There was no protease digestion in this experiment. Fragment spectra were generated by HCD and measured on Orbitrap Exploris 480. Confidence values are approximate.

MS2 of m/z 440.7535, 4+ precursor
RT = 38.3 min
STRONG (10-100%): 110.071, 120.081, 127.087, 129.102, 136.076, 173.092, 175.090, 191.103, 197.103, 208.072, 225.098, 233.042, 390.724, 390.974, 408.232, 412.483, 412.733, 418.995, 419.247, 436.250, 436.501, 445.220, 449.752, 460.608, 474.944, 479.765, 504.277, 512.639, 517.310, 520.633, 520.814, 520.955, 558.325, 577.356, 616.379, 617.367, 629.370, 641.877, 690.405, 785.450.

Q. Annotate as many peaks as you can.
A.
mz,ion
504.277,y4+
617.367,y5+ +L
785.450,y7+ +PA
520.814,y9++ +VR
577.356,y10++ +L
641.877,y11++ +E
690.405,y12++ +P
460.608,y12+++
512.639,y13+++ +R
558.325,y14+++ +H
418.995,y14++++
225.098,b2+ +SH
191.103,b3++ +R
479.765,b8-NH3++
197.103,a2+
436.250,parent-H2O++++
436.501,parent-NH3++++
110.071,Imm-H
419.247,y14++++ 13C

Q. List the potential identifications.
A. SHRPELVRPALERSL 99%